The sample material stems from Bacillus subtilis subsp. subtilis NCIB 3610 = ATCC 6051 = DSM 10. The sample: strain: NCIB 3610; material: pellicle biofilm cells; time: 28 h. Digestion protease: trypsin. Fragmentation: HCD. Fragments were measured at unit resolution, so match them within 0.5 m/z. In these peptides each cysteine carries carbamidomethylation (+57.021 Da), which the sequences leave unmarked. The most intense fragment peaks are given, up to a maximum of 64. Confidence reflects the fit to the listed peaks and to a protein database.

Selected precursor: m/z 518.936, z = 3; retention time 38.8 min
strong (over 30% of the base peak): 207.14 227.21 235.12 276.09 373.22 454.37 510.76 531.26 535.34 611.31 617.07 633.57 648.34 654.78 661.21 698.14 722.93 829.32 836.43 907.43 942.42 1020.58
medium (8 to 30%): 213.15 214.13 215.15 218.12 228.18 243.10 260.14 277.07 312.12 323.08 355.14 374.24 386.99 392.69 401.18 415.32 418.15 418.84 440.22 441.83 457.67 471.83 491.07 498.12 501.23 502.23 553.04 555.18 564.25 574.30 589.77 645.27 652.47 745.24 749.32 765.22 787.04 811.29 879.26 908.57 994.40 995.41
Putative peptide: AYVNIDSFDINRK, probability 0.90
Chemical formula: C69H107N19O22 | Monoisotopic mass: 1553.7838 Da | Explained intensity: 21% | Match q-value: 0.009 | From protein: ECF RNA polymerase sigma factor SigW (sigW, Q45585) | Organism: Bacillus subtilis | Measured neutral mass: 1553.786 Da
Explained peaks: 645.27 y_5, 440.22 y_7++, 994.40 y_8, 498.12 y_8++, 611.31 y_10++, 661.21 y_11++, 235.12 b_2, 373.22 b_7-H2O++, 207.14 a_2